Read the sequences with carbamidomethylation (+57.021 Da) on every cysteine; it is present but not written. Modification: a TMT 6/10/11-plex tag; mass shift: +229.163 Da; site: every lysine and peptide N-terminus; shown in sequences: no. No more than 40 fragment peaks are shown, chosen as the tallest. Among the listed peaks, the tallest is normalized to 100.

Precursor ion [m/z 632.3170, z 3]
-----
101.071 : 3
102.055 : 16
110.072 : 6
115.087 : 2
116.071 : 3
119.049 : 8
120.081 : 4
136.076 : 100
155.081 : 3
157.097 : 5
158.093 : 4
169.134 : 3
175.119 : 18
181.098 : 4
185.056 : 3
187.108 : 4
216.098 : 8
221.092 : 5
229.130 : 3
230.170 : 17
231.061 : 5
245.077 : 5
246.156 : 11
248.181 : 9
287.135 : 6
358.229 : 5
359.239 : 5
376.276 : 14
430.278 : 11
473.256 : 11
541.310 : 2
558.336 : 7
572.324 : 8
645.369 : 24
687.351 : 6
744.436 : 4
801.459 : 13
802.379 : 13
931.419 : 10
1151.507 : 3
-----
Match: QDVDDEYGVSQALAR
Confidence: high
Modified residues: only the fixed ones; Elemental formula: C77[13C]4H128N21[15N]O30; Precursor error: +1.1 ppm; Intensity explained: 85%; Measured neutral mass: 1893.929 Da; Stretches of unproven order: none
Assignments: imm. Q = 101.071, imm. E = 102.055, imm. Y = 136.076, GV internal = 157.097, y1-NH3 = 158.093, y1 = 175.119, VS internal = 187.108, SQ internal = 216.098, YG internal = 221.092, y2-NH3 = 229.130, tag ion = 230.170, DD internal = 231.061, DE internal = 245.077, y2 = 246.156, SQA internal = 287.135, b1 = 358.229, y3 = 359.239, y4 = 430.278, b2 = 473.256, y5-NH3 = 541.310, y5 = 558.336, b3 = 572.324, y6 = 645.369, b4 = 687.351, y7 = 744.436, y8 = 801.459, b5 = 802.379, b6 = 931.419, b8 = 1151.507

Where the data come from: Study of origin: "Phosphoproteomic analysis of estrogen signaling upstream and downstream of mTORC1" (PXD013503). Taxon: Homo sapiens. Sample conditions: strain: MCF-7; material: cells; mixed conditions: estrogen; estrogen plus rapamycin. Source instrument: Q Exactive.